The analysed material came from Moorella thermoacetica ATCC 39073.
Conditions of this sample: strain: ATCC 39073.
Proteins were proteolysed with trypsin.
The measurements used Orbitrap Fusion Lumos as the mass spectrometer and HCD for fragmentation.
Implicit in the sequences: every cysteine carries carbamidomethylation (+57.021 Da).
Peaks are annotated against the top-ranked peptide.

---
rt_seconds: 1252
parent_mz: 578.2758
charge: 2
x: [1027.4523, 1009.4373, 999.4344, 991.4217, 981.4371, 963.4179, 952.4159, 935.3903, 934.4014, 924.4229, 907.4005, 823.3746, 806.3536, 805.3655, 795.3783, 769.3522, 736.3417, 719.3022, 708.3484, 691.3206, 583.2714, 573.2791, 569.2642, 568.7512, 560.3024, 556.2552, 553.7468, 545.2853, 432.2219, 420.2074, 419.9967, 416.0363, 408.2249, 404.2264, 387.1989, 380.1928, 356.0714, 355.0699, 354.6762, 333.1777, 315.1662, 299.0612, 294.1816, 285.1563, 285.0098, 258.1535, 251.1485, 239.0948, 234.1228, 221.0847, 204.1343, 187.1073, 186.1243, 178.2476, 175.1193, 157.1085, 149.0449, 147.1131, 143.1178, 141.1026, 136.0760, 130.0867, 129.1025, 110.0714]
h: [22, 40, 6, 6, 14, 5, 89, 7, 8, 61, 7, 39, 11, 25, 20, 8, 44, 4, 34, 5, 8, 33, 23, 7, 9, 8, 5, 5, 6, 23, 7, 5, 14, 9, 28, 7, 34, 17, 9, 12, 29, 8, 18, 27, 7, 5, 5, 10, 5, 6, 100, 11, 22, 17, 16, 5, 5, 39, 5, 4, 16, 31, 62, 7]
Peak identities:
y(1)+: 147.1131
y(2)+: 204.1343
y(3)+: 333.1777
y(4)+: 420.2074
y(5)+: 583.2714
y(6)+: 769.3522
y(8)+: 999.4344
b(2)+: 258.1535
b(3)+: 387.1989
b(4)+: 573.2791
b(5)+: 736.3417
b(6)+: 823.3746
b(7)+: 952.4159
b(8)+: 1009.4373
y(1)-H2O+: 129.1025
y(1)-NH3+: 130.0867
y(2)-H2O+: 186.1243
y(2)-NH3+: 187.1073
y(3)-H2O+: 315.1662
y(8)-H2O+: 981.4371
b(4)-NH3+: 556.2552
b(6)-H2O+: 805.3655
b(6)-NH3+: 806.3536
b(7)-H2O+: 934.4014
b(7)-NH3+: 935.3903
b(8)-H2O+: 991.4217
a(4)+: 545.2853
a(5)+: 708.3484
a(6)+: 795.3783
a(7)+: 924.4229
precursor-H2O++: 569.2642
imm Y: 136.0760
Plausible peptides:
1) RTEWYSEGK | 0.99
Modifications: none | Molecular formula: C51H74N14O17 | Calculated monoisotopic mass: 1154.5356 Da | Error: +1.2 ppm | Bonds covered: 8 of 8 | Organism: Moorella thermoacetica | Specificity: one end was not made by the enzyme | Order not fixed by the main ion series: none